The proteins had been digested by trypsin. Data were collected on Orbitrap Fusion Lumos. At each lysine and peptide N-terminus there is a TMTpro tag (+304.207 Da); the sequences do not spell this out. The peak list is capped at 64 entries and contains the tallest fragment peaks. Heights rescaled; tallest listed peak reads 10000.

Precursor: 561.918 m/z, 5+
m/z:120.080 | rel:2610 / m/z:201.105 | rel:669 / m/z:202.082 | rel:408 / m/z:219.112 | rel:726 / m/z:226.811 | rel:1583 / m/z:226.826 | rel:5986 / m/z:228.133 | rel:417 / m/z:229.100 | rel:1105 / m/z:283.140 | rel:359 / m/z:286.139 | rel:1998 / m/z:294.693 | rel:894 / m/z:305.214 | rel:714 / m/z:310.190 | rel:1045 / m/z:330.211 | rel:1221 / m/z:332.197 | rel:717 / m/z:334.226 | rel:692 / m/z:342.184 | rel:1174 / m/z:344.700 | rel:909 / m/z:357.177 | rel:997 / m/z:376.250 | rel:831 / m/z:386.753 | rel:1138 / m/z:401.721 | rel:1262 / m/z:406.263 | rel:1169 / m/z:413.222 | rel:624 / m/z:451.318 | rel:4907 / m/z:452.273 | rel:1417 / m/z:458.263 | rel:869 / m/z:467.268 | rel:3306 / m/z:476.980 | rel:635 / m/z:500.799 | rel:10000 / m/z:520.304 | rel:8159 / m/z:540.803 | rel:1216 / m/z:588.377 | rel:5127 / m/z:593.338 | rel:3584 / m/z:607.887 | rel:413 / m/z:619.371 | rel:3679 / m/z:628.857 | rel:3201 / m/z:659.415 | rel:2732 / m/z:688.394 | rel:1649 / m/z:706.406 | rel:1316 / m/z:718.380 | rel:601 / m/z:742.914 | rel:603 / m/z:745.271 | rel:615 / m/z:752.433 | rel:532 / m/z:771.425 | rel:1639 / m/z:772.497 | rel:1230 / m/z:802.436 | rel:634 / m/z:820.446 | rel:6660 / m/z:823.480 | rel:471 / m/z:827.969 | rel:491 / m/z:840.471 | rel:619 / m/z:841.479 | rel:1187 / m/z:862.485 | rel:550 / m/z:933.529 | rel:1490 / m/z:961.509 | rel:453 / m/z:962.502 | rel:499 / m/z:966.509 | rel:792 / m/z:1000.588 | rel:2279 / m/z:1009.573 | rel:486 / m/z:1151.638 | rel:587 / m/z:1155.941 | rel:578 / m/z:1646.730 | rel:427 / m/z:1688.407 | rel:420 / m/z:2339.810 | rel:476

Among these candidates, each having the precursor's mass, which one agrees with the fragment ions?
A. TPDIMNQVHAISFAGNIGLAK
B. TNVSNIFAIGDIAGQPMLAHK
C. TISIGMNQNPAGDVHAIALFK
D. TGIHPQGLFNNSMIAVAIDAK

Candidate B, TNVSNIFAIGDIAGQPMLAHK. Matched b and y ions per candidate: 2 for A, 22 for B, 2 for C and 2 for D.

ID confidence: 0.99
Labelled peaks:
120.080 imm F
201.105 int(PM-CO)
202.082 int(SN)
219.112 int(FA)
228.133 int(NI)
229.100 int(PM)
283.140 int(GQP)
286.139 int(IGD)
294.693 y2++
305.214 tag ion
330.211 y3++
332.197 int(IFA)
342.184 int(PML)
357.177 int(AIGD)
386.753 y4++
406.263 b1
413.222 int(PMLA)
451.318 y1
452.273 y5++
500.799 y6++
520.304 b2
588.377 y2
593.338 y8++
619.371 b3
628.857 y9++
659.415 y3
688.394 b4-H2O
706.406 b4
742.914 y11++
771.425 y12++
772.497 y4
802.436 b5-H2O
820.446 b5
827.969 y13++
933.529 b6
1000.588 y6
1151.638 b8